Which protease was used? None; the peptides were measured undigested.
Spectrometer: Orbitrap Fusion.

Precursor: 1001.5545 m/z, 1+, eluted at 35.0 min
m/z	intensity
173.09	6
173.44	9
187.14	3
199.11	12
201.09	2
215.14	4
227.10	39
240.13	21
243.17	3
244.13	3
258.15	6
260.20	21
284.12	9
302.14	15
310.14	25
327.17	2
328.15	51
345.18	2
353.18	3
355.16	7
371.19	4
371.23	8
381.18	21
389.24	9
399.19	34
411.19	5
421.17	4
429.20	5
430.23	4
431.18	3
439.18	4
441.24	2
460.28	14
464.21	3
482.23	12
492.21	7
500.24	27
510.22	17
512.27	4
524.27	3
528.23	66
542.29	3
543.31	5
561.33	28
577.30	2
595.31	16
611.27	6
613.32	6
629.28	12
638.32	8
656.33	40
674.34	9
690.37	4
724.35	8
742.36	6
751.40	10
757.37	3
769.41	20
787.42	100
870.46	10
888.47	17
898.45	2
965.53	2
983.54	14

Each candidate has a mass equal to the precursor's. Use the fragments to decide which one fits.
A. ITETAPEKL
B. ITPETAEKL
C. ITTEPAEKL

B
The counts of b and y ions that match are 8 for A, 13 for B and 10 for C.

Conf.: 99%
Labelled peaks: y2 = 260.20, y3 = 389.24, y4 = 460.28, y5 = 561.33, y6 = 690.37, y7 = 787.42, y8 = 888.47, b2 = 215.14, b4 = 441.24, b5 = 542.29, b6 = 613.32, b7 = 742.36, b8 = 870.46, y3-H2O = 371.23, y5-H2O = 543.31, y7-H2O = 769.41, b5-H2O = 524.27, b6-H2O = 595.31, b7-H2O = 724.35, a2 = 187.14, precursor-H2O = 983.54, int ETA-H2O = 284.12, int ETA = 302.14, int TPE-H2O = 310.14, int TPE = 328.15, int PETA = 399.19, int TPET = 429.20, int TAEK = 430.23, int ETAE = 431.18, int PETAE = 528.23, int PETAEK = 656.33